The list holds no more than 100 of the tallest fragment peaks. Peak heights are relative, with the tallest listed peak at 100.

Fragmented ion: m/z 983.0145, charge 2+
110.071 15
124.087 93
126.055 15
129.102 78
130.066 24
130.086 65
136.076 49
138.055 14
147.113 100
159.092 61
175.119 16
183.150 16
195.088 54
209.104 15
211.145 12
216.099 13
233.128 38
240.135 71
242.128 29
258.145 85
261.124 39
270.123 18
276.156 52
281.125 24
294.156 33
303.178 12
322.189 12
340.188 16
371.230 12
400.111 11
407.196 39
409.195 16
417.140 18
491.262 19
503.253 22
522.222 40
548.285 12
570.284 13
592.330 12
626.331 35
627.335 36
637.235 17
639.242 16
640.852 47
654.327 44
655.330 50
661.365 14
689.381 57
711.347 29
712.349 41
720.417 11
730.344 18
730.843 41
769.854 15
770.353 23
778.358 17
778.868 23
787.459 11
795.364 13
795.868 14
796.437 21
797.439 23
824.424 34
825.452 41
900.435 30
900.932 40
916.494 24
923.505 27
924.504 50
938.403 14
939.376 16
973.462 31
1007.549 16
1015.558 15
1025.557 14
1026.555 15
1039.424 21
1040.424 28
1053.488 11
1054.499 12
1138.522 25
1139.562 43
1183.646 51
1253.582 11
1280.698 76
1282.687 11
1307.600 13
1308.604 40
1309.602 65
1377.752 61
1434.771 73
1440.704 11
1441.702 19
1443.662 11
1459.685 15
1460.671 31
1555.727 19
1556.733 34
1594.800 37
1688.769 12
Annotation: y1 175.12 | b3-H2O 240.14 | b3 258.15 | y3 303.18 | b4 371.23 | y12++ 592.33 | y13++ 640.85 | y14++ 689.38 | y9 916.49 | y10 1015.56 | y12 1183.65 | y13 1280.70 | y14 1377.75 | y15 1434.77 | y16 1594.80
Match: GTVLC(cam)GPPPAVENASLVGAR
Confidence: 0.99
PTMs: carbamidomethylation on C5
Elemental formula: C84H141N25O27S
Precursor error: -0.3 ppm
Matched intensity: 22%
Cleavages seen: 10 of 19
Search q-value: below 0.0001
Protein match: Neurocan (NCAN, G1U0U6)

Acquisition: Taxon: Oryctolagus cuniculus. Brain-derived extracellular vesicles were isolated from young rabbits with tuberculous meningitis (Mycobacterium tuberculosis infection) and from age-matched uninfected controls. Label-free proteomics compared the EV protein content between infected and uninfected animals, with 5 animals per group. The sample: material: brain-derived extracellular vesicles. Digestion protease: trypsin. The experiment used Orbitrap Exploris 240 as its mass spectrometer.